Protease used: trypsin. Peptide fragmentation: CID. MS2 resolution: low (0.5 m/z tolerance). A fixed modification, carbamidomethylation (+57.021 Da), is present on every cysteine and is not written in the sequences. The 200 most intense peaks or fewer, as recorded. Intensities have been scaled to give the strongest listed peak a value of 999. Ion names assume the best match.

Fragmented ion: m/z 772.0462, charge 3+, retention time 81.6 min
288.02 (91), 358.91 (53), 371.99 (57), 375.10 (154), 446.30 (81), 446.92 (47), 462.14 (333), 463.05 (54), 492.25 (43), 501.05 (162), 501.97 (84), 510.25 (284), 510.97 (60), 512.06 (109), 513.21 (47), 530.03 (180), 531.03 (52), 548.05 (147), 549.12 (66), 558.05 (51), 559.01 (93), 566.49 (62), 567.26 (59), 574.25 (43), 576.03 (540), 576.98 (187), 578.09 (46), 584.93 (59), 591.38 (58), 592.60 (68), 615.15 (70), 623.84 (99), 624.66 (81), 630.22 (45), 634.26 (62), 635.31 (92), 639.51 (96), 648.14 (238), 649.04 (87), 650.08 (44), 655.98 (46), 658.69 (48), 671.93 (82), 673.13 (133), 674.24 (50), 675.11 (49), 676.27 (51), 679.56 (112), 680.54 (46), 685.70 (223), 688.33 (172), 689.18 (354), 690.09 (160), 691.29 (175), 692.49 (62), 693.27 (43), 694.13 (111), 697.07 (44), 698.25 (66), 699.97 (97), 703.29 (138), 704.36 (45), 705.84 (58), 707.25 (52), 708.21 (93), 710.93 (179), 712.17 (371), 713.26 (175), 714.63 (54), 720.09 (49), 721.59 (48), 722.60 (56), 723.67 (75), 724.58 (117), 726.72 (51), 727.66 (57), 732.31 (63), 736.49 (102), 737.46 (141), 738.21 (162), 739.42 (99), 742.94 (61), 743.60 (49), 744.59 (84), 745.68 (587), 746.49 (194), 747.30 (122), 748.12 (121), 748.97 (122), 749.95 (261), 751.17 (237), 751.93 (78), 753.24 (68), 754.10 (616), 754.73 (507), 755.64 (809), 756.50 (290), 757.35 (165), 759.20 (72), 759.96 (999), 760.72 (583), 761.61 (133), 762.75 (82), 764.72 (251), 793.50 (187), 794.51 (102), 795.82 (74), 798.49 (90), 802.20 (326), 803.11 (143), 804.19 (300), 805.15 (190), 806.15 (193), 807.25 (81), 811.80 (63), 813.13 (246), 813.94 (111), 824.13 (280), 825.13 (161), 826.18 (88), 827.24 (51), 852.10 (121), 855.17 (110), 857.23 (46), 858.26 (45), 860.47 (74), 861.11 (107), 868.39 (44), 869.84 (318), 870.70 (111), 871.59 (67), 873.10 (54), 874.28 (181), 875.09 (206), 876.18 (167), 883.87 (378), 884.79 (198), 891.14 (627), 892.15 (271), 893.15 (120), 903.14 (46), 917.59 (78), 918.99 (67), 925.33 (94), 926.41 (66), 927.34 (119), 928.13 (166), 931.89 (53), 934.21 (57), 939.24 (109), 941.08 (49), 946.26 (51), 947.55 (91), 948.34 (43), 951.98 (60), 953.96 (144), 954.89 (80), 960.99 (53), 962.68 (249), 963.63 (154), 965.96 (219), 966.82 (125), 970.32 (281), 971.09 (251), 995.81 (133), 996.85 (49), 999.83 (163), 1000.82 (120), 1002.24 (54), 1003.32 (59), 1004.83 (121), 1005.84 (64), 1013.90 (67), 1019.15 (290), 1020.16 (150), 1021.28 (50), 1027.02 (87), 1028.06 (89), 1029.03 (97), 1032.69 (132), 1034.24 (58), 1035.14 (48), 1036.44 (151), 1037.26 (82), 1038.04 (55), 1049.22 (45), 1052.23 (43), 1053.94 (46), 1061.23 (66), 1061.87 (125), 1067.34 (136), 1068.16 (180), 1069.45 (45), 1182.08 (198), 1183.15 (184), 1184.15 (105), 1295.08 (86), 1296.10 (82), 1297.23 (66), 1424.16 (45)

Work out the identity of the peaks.
y2 at 288.02; y3 at 375.10; y4 at 462.14; y5 at 576.03; y6 at 689.18; y7 at 804.19; y8 at 891.14; y12^2 at 688.33; y13^2 at 745.68; y14^2 at 802.20; y15^2 at 883.87; y16^2 at 934.21; y17^2 at 962.68; y18^2 at 1036.44; b4 at 446.92; b5 at 548.05; b7 at 824.13; b8 at 939.24; b9 at 1067.34; b11^2 at 648.14; b12^2 at 712.17; b13^2 at 755.64; b14^2 at 813.13; b15^2 at 869.84; b17^2 at 970.32; y5-NH3 at 559.01; y9-NH3 at 1002.24; b3-H2O at 371.99; b5-H2O at 530.03; b7-H2O at 806.15; b9-H2O at 1049.22; y4+i at 463.05; b5-H2O+i at 531.03; b5+i at 549.12; y5+i at 576.98; y6+i at 690.09; y7+i at 805.15; b7-H2O+i at 807.25; b7+i at 825.13; y8+i at 892.15

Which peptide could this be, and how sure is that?
1) ELFGTYLDQDLQSDLNSSLR - 99%

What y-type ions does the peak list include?
y2, y3, y4, y5, y6, y7, y8, y12, y13, y14, y15, y16, y17 and y18.

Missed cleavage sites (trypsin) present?
There are none.

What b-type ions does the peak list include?
b4, b5, b7, b8, b9, b11, b12, b13, b14, b15 and b17.